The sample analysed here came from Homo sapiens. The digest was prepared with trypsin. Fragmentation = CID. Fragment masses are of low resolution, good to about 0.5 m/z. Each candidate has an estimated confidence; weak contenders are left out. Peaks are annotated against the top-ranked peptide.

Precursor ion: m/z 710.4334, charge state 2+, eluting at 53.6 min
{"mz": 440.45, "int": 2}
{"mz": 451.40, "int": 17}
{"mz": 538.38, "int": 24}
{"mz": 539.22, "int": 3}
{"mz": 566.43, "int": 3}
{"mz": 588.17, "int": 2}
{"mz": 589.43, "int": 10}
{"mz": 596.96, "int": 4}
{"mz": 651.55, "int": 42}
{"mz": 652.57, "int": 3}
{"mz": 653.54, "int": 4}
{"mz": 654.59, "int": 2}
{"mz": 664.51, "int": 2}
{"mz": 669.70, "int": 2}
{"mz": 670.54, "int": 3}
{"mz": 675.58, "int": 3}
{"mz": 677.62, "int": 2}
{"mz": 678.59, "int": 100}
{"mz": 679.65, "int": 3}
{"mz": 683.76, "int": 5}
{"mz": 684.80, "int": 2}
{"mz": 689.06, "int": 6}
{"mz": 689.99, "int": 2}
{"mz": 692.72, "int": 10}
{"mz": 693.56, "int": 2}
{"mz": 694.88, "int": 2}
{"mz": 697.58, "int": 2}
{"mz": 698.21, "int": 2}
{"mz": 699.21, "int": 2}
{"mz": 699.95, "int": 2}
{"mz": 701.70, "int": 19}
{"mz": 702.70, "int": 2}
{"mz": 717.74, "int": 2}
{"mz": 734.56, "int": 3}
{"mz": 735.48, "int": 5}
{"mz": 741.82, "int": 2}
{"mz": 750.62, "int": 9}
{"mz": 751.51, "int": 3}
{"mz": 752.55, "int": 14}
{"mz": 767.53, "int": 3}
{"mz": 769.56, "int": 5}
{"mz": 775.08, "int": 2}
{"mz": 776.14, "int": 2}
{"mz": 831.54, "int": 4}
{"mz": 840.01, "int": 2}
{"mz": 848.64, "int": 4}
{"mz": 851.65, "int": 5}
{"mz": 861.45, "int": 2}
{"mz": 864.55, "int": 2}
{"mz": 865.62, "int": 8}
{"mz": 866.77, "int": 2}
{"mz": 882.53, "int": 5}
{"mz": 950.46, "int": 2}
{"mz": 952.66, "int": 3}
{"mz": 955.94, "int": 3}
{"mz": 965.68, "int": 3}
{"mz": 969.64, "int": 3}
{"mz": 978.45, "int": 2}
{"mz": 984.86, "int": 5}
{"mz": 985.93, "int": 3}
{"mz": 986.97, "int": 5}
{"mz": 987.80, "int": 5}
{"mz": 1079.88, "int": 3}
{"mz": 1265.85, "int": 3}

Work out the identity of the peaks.
y(3) = 651.55; y(2) = 538.38; prec-H2O²⁺ = 701.70; y(1) = 451.40; b(7)-NH3 = 752.55; y(4) = 750.62; b(8)-NH3 = 865.62; b(7) = 769.56; y(5) = 851.65; b(8) = 882.53; y(8)²⁺ = 596.96; b(6) = 670.54; y(2)+i = 539.22; y(6) = 965.68; b(9) = 969.64; b(9)-NH3 = 952.66; b(8)-H2O = 864.55; b(8)-NH3+i = 866.77

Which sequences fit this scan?
LNLNNTVLSK(tmtpro)
Est. probability: 0.99